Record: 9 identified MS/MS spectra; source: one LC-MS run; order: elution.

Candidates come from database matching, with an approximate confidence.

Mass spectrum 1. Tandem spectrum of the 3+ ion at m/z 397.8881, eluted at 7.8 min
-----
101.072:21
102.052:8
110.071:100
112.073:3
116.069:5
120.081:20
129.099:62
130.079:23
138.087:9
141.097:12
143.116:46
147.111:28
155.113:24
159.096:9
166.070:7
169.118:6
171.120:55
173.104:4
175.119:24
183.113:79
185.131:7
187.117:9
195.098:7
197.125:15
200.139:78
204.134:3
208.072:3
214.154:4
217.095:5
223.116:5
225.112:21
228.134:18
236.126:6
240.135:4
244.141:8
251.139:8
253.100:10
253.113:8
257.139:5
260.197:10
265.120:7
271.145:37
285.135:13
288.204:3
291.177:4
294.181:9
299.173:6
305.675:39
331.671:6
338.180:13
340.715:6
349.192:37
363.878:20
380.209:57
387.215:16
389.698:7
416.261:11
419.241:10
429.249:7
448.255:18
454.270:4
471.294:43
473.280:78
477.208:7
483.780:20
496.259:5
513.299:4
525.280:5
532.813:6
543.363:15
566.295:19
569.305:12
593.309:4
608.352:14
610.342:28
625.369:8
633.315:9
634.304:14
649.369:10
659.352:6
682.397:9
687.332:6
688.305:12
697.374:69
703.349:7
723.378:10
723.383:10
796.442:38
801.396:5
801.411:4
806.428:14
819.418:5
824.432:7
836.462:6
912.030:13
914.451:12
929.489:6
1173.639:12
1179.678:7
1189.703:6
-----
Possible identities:
1) QVQIDHPNLK (99%)
Calculated mass: 1190.6408 Da
Residues the ladder does not order: Q1-V2, P7-N8
Peaks accounted for: 101.072 [a1+], 110.071 [imm. H], 147.111 [y1+], 200.139 [a2+], 228.134 [b2+], 260.197 [y2+], 338.180 [b3-H2O+], 454.270 [y4-NH3+], 471.294 [y4+], 566.295 [b5-H2O+], 608.352 [y5+], 703.349 [b6-H2O+], 723.378 [y6+], 801.396 [b7-NH3+], 836.462 [y7+], 914.451 [b8-H2O+]

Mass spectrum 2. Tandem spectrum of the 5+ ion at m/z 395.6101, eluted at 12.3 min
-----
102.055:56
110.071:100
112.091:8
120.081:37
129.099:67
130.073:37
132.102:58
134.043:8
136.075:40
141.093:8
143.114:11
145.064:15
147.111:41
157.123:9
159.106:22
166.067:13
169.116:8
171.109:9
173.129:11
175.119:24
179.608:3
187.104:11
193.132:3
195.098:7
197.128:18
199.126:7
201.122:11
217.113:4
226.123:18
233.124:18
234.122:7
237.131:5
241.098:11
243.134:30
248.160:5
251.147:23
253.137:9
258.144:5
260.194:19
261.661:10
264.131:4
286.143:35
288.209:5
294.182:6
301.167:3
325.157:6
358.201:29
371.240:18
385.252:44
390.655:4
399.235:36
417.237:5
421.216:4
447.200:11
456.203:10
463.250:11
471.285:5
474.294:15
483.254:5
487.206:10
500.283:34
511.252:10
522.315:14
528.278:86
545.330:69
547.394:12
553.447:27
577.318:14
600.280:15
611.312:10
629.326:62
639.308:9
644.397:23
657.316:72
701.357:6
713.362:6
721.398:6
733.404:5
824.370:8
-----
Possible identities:
1) LHSYEGHSLVETVHPIR (90%)
Calculated mass: 1973.0119 Da
Residues the ladder does not order: L1-H2, S3-H7, L9-V13, P15-I16
Peaks accounted for: 102.055 [imm. E], 110.071 [imm. H], 136.075 [imm. Y], 175.119 [y1+], 193.132 [y3++], 251.147 [b2+], 261.661 [y4++], 385.252 [y3+], 417.237 [y7-H2O++], 447.200 [b8-H2O++], 456.203 [b8++], 522.315 [y4+], 824.370 [b7+]

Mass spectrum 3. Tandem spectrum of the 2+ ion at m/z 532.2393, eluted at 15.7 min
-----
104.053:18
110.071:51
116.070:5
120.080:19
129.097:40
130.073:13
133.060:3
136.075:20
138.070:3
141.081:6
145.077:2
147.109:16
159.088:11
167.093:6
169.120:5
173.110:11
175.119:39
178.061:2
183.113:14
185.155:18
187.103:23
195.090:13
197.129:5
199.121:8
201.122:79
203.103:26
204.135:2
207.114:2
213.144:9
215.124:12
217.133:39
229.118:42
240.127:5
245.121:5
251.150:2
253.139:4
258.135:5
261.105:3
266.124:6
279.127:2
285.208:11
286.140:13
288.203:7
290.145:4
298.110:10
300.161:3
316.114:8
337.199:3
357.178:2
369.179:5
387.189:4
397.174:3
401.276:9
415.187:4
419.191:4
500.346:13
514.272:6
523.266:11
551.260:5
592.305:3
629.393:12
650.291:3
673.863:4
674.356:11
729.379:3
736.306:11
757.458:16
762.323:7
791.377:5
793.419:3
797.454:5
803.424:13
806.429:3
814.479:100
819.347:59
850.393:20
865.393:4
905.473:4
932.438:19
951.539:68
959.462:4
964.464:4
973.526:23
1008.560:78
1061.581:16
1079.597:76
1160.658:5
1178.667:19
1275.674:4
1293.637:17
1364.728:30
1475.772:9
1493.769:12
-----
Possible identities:
1) MLGDDIEDR (90%)
Calculated mass: 1062.4652 Da
Residues the ladder does not order: D4-I6
Peaks accounted for: 104.053 [imm. M], 175.119 [y1+], 217.133 [a2+], 290.145 [y2+], 419.191 [y3+], 514.272 [y4-H2O+], 762.323 [y6+], 819.347 [y7+], 932.438 [y8+]
Likely also present: VEADVAGHGQEVLIR, charge 3, m/z 531.62; its peaks: 229.118 [b2+], 288.203 [y2+], 629.393 [y5+], 757.458 [y6+], 814.479 [y7+], 951.539 [y8+], 1008.560 [y9+], 1079.597 [y10+], 1178.667 [y11+], 1364.728 [y13+], 1493.769 [y14+]

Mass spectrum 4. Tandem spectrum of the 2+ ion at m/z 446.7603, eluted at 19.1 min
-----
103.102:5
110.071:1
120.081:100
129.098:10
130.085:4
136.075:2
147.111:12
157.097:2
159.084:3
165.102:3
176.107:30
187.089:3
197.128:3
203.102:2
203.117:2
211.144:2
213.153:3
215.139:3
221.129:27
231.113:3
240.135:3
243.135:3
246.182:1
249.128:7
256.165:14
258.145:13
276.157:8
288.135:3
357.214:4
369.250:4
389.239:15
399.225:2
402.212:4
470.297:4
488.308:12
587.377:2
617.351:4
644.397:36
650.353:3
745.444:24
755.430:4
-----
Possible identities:
1) FTGVVLEK (99%)
Calculated mass: 891.5066 Da
Residues the ladder does not order: none
Peaks accounted for: 120.081 [imm. F], 130.085 [y1-NH3+], 147.111 [y1+], 157.097 [int GV], 215.139 [int LE-CO], 221.129 [a2+], 231.113 [b2-H2O+], 243.135 [int LE], 256.165 [int GVV], 258.145 [y2-H2O+], 276.157 [y2+], 288.135 [b3-H2O+], 357.214 [int TGVV], 369.250 [int GVVL], 389.239 [y3+], 470.297 [y4-H2O+], 488.308 [y4+], 587.377 [y5+], 644.397 [y6+], 745.444 [y7+]

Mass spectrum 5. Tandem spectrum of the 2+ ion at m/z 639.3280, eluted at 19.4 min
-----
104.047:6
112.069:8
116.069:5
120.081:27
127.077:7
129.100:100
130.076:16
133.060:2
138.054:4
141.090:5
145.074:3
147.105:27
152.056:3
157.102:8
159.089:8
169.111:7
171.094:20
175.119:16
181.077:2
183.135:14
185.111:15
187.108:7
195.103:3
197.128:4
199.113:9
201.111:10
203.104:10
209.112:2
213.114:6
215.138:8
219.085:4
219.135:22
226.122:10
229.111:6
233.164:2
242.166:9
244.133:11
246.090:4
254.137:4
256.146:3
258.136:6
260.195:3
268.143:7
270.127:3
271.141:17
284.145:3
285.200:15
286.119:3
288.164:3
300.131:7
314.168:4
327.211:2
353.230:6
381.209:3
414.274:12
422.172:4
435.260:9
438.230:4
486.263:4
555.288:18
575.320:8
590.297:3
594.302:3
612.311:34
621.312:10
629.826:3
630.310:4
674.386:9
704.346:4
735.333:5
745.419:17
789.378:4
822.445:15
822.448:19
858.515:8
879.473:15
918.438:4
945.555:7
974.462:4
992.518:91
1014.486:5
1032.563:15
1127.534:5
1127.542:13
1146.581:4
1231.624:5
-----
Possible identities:
1) MNSSLAVTAVER (90%)
Calculated mass: 1276.6445 Da
Residues the ladder does not order: M1-N2, T8-E11
Peaks accounted for: 175.119 [y1+], 246.090 [b2+], 575.320 [y5+], 674.386 [y6+], 745.419 [y7+], 858.515 [y8+], 945.555 [y9+], 1032.563 [y10+]

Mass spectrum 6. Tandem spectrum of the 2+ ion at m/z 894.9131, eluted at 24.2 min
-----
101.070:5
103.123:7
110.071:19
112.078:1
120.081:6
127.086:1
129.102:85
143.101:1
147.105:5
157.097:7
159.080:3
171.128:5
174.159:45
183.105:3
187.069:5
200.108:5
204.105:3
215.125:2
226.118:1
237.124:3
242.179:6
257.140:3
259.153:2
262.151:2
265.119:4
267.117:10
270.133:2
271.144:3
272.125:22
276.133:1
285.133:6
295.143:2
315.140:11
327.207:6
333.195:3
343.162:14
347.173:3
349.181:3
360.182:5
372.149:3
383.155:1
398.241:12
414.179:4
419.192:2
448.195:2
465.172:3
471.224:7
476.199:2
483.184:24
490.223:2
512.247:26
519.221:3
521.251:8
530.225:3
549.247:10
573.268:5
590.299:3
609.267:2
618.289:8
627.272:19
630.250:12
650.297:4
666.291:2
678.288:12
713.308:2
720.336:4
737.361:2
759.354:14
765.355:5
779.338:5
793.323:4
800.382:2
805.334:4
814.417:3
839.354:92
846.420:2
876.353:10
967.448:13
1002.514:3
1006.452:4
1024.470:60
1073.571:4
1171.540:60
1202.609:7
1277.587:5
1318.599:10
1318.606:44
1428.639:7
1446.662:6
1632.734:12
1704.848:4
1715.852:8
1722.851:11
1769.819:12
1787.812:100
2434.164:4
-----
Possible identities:
1) GVDAQFFGKPDDYSSR (99%)
Calculated mass: 1787.8115 Da
Residues the ladder does not order: G1-V2, P10-D11, S15-R16
Peaks accounted for: 101.070 [imm. Q], 120.081 [imm. F], 129.102 [a2+], 157.097 [b2+], 262.151 [y2+], 272.125 [b3+], 276.133 [int QF], 295.143 [int FF], 333.195 [int FGK], 343.162 [b4+], 347.173 [int AQF], 349.181 [y3+], 471.224 [b5+], 512.247 [y4+], 573.268 [b11-NH3++], 609.267 [y5-H2O+], 618.289 [b6+], 627.272 [y5+], 737.361 [a7+], 759.354 [y13++], 765.355 [b7+], 839.354 [y7+], 967.448 [y8+], 1006.452 [y9-H2O+], 1024.470 [y9+], 1171.540 [y10+], 1277.587 [b12+], 1318.606 [y11+], 1446.662 [y12+], 1632.734 [y14+]

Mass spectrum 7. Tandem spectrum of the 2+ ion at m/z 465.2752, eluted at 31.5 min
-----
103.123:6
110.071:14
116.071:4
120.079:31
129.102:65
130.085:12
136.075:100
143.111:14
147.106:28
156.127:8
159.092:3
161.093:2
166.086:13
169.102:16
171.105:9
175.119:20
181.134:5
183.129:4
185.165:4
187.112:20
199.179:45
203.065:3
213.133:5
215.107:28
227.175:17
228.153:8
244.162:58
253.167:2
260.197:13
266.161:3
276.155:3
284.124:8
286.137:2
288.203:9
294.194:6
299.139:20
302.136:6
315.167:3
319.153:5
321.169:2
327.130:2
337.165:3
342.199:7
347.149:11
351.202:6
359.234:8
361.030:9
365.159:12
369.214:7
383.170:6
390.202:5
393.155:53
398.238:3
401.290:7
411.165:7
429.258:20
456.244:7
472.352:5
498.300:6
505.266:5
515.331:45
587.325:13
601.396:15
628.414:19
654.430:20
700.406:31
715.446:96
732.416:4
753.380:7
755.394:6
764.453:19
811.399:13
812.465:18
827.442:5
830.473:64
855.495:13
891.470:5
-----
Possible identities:
1) VDSINLLR (99%)
Calculated mass: 928.5342 Da
Residues the ladder does not order: none
Peaks accounted for: 175.119 [y1+], 284.124 [b3-H2O+], 288.203 [y2+], 302.136 [b3+], 315.167 [int SIN], 401.290 [y3+], 498.300 [y4-NH3+], 515.331 [y4+], 628.414 [y5+], 715.446 [y6+], 812.465 [y7-H2O+], 830.473 [y7+]

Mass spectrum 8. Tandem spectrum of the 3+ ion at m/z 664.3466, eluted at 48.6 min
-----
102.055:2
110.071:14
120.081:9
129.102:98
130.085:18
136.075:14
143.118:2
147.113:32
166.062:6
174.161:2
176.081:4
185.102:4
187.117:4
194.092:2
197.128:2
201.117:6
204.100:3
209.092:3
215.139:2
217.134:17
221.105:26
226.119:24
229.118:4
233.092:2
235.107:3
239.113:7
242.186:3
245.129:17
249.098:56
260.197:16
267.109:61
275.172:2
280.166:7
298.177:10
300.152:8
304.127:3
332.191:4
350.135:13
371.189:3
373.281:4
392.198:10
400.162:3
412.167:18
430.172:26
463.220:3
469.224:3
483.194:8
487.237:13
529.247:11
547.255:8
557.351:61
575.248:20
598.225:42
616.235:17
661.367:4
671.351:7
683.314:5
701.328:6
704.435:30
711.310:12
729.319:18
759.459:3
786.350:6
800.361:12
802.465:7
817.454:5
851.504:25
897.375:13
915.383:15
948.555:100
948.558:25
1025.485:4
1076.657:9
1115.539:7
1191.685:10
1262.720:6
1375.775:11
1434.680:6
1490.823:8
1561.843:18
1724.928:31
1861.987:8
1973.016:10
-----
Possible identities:
1) EHYADLADKPFFPSLLK (99%)
Calculated mass: 1990.0200 Da
Residues the ladder does not order: P13-S14
Peaks accounted for: 102.055 [a1+], 110.071 [imm. H], 120.081 [imm. F], 129.102 [y1-H2O+], 130.085 [y1-NH3+], 136.075 [imm. Y], 147.113 [y1+], 217.134 [int PF-CO], 229.118 [int DL], 235.107 [int YA], 239.113 [a2+], 242.186 [y2-H2O+], 245.129 [int PF], 249.098 [b2-H2O+], 260.197 [y2+], 267.109 [b2+], 280.166 [int PSL-H2O], 298.177 [int PSL], 350.135 [int YAD], 373.281 [y3+], 392.198 [int PFF], 412.167 [b3-H2O+], 430.172 [b3+], 463.220 [int YADL], 483.194 [b4-H2O+], 598.225 [b5-H2O+], 616.235 [b5+], 701.328 [a6+], 704.435 [y6+], 711.310 [b6-H2O+], 729.319 [b6+], 800.361 [b7+], 851.504 [y7+], 897.375 [b8-H2O+], 915.383 [b8+], 948.555 [y8+], 1076.657 [y9+], 1191.685 [y10+], 1262.720 [y11+], 1434.680 [b12+], 1490.823 [y13+], 1724.928 [y15+], 1861.987 [y16+]

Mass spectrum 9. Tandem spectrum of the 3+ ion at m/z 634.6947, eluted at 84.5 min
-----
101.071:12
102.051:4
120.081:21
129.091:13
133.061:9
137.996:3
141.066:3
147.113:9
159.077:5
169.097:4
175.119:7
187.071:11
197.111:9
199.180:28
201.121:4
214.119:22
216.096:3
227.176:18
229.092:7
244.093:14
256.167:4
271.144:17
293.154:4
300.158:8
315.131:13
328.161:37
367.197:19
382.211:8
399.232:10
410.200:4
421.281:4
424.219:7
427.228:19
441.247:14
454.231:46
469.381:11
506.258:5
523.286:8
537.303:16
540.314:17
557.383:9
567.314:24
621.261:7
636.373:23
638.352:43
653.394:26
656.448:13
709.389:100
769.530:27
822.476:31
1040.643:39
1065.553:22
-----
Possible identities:
1) VNNVLLIADQLAAISGYK (99%)
Calculated mass: 1901.0622 Da
Residues the ladder does not order: V1-N2, I7-A8, D9-Q10, G16-Y17
Peaks accounted for: 101.071 [imm. Q], 147.113 [y1+], 159.077 [int AD-CO], 187.071 [int AD], 199.180 [int LL-CO], 201.121 [int IS], 214.119 [b2+], 216.096 [int DQ-CO], 227.176 [int LL], 229.092 [int NN], 244.093 [int DQ], 256.167 [int LAA], 293.154 [y2-NH3+], 300.158 [int IAD], 315.131 [int ADQ], 328.161 [b3+], 367.197 [y3+], 399.232 [a4+], 410.200 [b4-NH3+], 427.228 [b4+], 441.247 [int NNVL], 454.231 [y4+], 523.286 [b5-NH3+], 540.314 [b5+], 567.314 [y5+], 636.373 [b6-NH3+], 638.352 [y6+], 653.394 [b6+], 709.389 [y7+], 822.476 [y8+], 1065.553 [y10+]

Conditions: Enzymatic digestion was performed using trypsin.